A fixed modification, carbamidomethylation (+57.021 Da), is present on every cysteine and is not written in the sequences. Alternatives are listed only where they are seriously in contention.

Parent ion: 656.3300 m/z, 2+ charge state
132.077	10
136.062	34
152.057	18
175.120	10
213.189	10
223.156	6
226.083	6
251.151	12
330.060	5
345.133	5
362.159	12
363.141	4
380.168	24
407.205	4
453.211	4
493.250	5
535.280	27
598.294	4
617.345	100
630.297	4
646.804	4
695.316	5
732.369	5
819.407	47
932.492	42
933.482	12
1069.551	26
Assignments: [(175.120, "y1"), (407.205, "y3"), (617.345, "y5"), (732.369, "y6"), (819.407, "y7"), (932.492, "y8"), (1069.551, "y9"), (535.280, "y9++"), (380.168, "b3"), (493.250, "b4"), (695.316, "b6"), (226.083, "b2-NH3"), (362.159, "b3-H2O"), (363.141, "b3-NH3"), (223.156, "internal HL-CO"), (251.151, "internal HL"), (453.211, "internal HLSD")]
Sequence: NQHLSDPITMR (99%)
Elemental formula: C54H90N18O18S | Monoisotopic mass: 1310.6401 Da | Precursor mass error: +4.1 ppm | Share of listed intensity explained: 77% | Bonds covered: 7 of 10 | From protein: Ribbon-helix-helix protein CopG domain-containing protein (BruAb1_0431, Q57EV7) | Location: 3-13 | Order not fixed by the main ion series: N1-Q2, P7-I8, T9-M10

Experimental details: Sampled organism(s): Brucella abortus. Brucella abortus was exposed for 3 h to seven single stresses (serum, nutrient starvation, acid/heat/salt/osmotic, peroxide/nitric oxide, oxygen deficiency, iron limitation, polymyxin B) and a combined multi-stress, then compared with a control grown in tryptic soy broth. Label-free proteomics quantified the proteome changes, with two biological and two technical replicates per condition. Recorded for this sample: strain: 104-M; material: cells. The protein sample was treated with trypsin for digestion. These spectra were measured on Q Exactive.